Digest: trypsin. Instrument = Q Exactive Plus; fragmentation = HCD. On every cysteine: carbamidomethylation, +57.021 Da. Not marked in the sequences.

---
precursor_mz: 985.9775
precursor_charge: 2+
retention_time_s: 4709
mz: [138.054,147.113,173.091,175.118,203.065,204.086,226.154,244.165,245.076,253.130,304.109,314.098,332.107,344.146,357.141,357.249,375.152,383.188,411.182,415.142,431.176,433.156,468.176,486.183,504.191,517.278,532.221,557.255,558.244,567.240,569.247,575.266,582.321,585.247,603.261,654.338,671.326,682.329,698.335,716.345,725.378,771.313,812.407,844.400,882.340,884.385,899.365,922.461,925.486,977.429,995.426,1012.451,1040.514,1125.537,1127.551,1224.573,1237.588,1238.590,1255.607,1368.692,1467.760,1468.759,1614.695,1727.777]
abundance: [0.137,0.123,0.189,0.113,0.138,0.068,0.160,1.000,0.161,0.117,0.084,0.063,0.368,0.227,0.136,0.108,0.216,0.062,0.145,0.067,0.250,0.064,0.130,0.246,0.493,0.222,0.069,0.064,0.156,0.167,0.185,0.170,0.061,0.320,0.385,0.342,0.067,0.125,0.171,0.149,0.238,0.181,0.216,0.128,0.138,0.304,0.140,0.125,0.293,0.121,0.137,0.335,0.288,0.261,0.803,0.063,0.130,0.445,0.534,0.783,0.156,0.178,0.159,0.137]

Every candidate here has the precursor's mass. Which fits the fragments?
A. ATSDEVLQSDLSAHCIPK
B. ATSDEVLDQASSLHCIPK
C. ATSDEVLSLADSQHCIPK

The answer is A. Counting the matched b and y ions gives 21 for A, 15 for B and 15 for C.

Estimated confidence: confident, 99%
Peaks accounted for:
- 147.113: y1
- 244.165: y2
- 357.249: y3
- 517.278: y4
- 654.338: y5
- 725.378: y6
- 812.407: y7
- 925.486: y8
- 1040.514: y9
- 1127.551: y10
- 1255.607: y11
- 1368.692: y12
- 1467.760: y13
- 173.091: b2
- 375.152: b4
- 504.191: b5
- 603.261: b6
- 716.345: b7
- 844.400: b8
- 1614.695: b15
- 1727.777: b16
- 226.154: y2-H2O
- 1237.588: y11-H2O
- 1238.590: y11-NH3
- 357.141: b4-H2O
- 486.183: b5-H2O
- 585.247: b6-H2O
- 698.335: b7-H2O
- 575.266: a6
- 203.065: int SD
- 245.076: int DE
- 314.098: int SDE-H2O
- 332.107: int SDE
- 344.146: int DEV
- 411.182: int HCI
- 431.176: int SDEV
- 433.156: int TSDE
- 1468.759: y13 iso1